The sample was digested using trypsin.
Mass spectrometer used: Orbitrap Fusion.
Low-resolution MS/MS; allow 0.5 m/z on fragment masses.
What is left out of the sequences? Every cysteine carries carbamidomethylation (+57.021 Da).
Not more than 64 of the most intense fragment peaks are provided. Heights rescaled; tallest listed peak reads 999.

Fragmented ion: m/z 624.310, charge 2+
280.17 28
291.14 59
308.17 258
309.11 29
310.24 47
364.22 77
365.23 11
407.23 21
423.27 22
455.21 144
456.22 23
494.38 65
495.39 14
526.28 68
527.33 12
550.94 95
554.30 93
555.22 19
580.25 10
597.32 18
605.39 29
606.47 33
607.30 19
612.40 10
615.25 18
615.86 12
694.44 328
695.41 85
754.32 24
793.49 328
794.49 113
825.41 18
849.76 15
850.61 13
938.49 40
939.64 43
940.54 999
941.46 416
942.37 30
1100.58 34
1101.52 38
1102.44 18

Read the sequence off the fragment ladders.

The precursor appears at m/z 624.310 with charge 2+; its neutral mass is 1246.605 Da.

y series from the C-terminal end, starting value H2O + H+ (19.018):
y2 310.24: +291.22 = a gap, perhaps C(+57.02) + M, or K/Q + Y
y3 423.27: +113.03 = L/I
y4 494.38: +71.11 = A
y6 694.44: +200.06 = a gap, perhaps A + E, or L/I + S, or T + V
y7 793.49: +99.05 = V
y8 940.54: +147.05 = F
y9 1100.58: +160.04 = C(+57.02)
Between the last y ion and the whole peptide (MH+): 147.03 = F

From a start of one proton (1.007), the b ions read from the N-terminal end:
b2 308.17: +307.16 = a gap, perhaps C(+57.02) + F, or C(+57.02) + M(+15.99)
b3 455.21: +147.04 = F
b4 554.30: +99.09 = V
b6 754.32: +200.02 = a gap, perhaps A + E, or L/I + S, or T + V
b7 825.41: +71.09 = A
b8 938.49: +113.08 = L/I
b9 1101.52: +163.03 = Y
From the end of the b ladder to the whole peptide (MH+, less water): 128.08 = K/Q

Together the steps give FCFV[200.02 Da]ALY(K/Q), with each open stretch written as its mass. Any L could be I.

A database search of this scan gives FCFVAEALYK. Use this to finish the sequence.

AE weighs 200.080, for the gap of 200.02.
The peptide's calculated mass is 1246.606 Da.

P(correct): 99%
Annotated peaks:
940.54,y8
941.46,y8 M+1
694.44,y6
793.49,y7
308.17,b2
455.21,b3
794.49,y7 M+1
550.94,y9^2
554.30,b4
695.41,y6 M+1
526.28,a4
494.38,y4
291.14,b2-NH3
310.24,y2
938.49,b8
1101.52,b9
1100.58,y9
606.47,y5-NH3
605.39,y5-H2O
280.17,a2
754.32,b6
456.22,b3 M+1
423.27,y3
555.22,b4 M+1
1102.44,b9 M+1
825.41,b7
495.39,y4 M+1